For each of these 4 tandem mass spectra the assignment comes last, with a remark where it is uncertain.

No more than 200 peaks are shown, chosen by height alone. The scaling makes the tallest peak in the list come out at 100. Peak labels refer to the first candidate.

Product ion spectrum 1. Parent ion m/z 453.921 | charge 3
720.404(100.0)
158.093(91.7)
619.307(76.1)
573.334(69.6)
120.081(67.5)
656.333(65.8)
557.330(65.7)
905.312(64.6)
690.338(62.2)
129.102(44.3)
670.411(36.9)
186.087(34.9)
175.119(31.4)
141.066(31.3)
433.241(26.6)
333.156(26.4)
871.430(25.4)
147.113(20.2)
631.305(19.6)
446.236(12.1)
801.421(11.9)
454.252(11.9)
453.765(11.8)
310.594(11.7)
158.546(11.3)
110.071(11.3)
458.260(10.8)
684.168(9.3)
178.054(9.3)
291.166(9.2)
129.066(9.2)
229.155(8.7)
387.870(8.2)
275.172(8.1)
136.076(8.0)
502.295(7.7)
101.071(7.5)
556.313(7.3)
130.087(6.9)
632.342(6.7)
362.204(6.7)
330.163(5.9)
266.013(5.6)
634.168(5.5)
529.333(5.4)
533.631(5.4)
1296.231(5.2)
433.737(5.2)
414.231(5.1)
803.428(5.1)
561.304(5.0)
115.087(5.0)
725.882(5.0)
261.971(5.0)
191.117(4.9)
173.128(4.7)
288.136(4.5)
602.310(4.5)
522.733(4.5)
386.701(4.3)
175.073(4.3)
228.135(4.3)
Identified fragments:
147.113	y1
291.166	y3
362.204	y4
433.241	y5
619.307	y7
690.338	y8
803.428	y9
458.260	b4
557.330	b5
670.411	b6
129.102	y1-H2O
130.087	y1-NH3
529.333	a5
What it could be:
- KTDLVIAGEAAGSK (prob. 0.99)
Bond coverage: 8 of 13
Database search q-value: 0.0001
Precursor neutral mass: 1358.741 Da
Order taken from the database: K1-L4, G8-E9, G12-S13

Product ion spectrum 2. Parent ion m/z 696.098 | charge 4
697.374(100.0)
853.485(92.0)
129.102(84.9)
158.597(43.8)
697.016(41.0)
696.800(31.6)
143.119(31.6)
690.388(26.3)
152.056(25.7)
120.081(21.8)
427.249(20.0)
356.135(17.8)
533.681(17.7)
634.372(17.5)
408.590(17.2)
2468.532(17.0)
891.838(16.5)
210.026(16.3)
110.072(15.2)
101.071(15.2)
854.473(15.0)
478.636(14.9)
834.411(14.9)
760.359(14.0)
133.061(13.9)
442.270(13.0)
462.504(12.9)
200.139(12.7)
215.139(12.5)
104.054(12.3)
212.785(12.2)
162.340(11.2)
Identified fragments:
853.485	y8
427.249	y8++
834.411	b8
129.102	y1-H2O
200.139	y2-H2O
104.054	immonium M
110.072	immonium H
120.081	immonium F
What it could be:
- ATPHINAEMGDFADVVLM[Oxidation]PGDPLRAK (prob. 0.40)
- ATPHINAEM[Oxidation]GDFADVVLMPGDPLRAK (prob. 0.20)
- other (prob. 0.40)
Precursor neutral mass: 2780.363 Da

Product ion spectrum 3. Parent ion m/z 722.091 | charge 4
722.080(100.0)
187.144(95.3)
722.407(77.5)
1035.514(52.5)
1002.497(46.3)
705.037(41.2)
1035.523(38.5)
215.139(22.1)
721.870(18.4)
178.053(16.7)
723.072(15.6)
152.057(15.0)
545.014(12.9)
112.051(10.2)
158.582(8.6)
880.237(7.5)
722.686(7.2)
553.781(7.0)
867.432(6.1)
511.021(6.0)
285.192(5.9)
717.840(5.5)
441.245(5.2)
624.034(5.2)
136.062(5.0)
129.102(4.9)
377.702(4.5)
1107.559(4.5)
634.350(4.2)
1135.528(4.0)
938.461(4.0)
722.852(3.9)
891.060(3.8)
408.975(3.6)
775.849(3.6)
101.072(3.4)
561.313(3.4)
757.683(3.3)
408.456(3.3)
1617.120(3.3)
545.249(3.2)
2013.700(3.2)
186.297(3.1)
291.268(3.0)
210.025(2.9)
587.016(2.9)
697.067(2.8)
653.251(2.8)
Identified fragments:
867.432	y7
938.461	y8
1035.523	y9
553.781	y10++
1135.528	y20++
891.060	y24+++
215.139	b2
545.249	b5
187.144	a2
717.840	p-NH3++++
101.072	immonium Q
What it could be:
- TLSDQAC[Carbamidomethyl]QEMDSKATIAPANSEYAKR (prob. 0.90)
Bond coverage: 7 of 25
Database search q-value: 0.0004
Precursor neutral mass: 2884.335 Da
Order taken from the database: T1-L2, S3-Q5, C7-I16, N20-R26

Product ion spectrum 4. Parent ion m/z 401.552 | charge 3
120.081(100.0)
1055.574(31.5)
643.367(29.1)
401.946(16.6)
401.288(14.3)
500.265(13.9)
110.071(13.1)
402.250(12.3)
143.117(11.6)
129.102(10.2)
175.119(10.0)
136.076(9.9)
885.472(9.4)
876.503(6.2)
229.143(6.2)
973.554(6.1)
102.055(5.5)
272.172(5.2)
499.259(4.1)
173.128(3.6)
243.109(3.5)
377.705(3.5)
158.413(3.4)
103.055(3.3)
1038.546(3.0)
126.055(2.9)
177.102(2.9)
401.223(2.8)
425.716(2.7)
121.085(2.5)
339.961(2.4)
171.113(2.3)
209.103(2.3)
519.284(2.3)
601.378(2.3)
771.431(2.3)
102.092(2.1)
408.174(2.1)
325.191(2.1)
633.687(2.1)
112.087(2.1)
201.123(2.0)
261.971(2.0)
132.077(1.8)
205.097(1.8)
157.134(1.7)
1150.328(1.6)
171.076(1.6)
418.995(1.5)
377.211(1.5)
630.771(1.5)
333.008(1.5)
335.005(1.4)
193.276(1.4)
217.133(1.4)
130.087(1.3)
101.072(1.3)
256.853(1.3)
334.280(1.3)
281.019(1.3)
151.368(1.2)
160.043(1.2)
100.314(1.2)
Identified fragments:
175.119	y1
643.367	y5
771.431	y6
885.472	y7
1055.574	y9
205.097	b2
377.705	y6-NH3++
1038.546	y9-NH3
177.102	a2
143.117	int GI-CO
171.113	int GI
243.109	int NQ
101.072	immonium Q
112.087	immonium R-NH3
120.081	immonium F
121.085	immonium F M+1
What it could be:
- FGINQPGKWR (prob. 0.99)
Bond coverage: 6 of 9
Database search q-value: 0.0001
Precursor neutral mass: 1201.634 Da
Order taken from the database: P6-W9

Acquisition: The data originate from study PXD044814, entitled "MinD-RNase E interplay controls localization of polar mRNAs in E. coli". In terms of species, the sample is from Escherichia coli. The study asks which proteins localize E. coli mRNAs to the cell poles. Polar transcripts tagged with MS2 binding sites, or an untagged binding-site control, were expressed in a minicell-producing strain. Proteins bound to MS2-GFP were pulled down from purified minicells with anti-GFP and identified by LC-MS/MS. Minicells purified and lysed; anti-GFP pull-down of MS2-GFP-bound mRNA-protein complexes; on-bead trypsin digestion, C18 stage tips; nano-UPLC (Easy-nLC1000) 240-min gradient on Q Exactive Plus, HCD; MaxQuant/Perseus analysis. Peptides were produced with trypsin as the protease. The data come from Q Exactive Plus. Peaks come from MaxQuant's processed lists, in which most multiply charged fragments are given as 1+.